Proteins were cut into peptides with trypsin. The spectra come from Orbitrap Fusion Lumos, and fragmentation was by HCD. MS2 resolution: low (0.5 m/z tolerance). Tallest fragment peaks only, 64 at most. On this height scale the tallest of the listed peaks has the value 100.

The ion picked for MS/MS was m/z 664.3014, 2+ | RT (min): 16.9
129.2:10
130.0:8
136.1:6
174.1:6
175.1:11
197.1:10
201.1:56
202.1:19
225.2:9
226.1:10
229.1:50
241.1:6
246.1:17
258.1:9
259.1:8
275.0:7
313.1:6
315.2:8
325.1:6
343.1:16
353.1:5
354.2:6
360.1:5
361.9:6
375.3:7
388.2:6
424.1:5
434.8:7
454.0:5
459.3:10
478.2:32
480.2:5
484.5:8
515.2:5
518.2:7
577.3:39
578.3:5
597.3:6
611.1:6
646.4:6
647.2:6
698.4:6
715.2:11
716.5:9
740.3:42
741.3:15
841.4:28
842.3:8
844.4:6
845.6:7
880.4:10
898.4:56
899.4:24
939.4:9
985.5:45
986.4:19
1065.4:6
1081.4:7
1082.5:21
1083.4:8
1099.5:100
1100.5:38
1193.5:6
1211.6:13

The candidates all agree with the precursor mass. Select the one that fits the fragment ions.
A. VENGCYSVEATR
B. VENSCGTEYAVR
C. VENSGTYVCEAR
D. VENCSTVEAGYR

Candidate C, VENSGTYVCEAR.

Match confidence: 0.99
Identified fragments: [(136.1, "imm Y"), (175.1, "y1"), (201.1, "a2"), (229.1, "b2"), (246.1, "y2"), (315.2, "a3"), (325.1, "b3-18"), (343.1, "b3"), (375.3, "y3"), (459.3, "a5"), (478.2, "y4"), (577.3, "y5"), (578.3, "y5 M+1"), (740.3, "y6"), (741.3, "y6 M+1"), (841.4, "y7"), (842.3, "y7 M+1"), (880.4, "y8-18"), (898.4, "y8"), (899.4, "y8 M+1"), (985.5, "y9"), (986.4, "y9 M+1"), (1065.4, "b10-17"), (1081.4, "y10-18"), (1082.5, "b10"), (1083.4, "b10 M+1"), (1099.5, "y10"), (1100.5, "y10 M+1"), (1211.6, "y11-17")]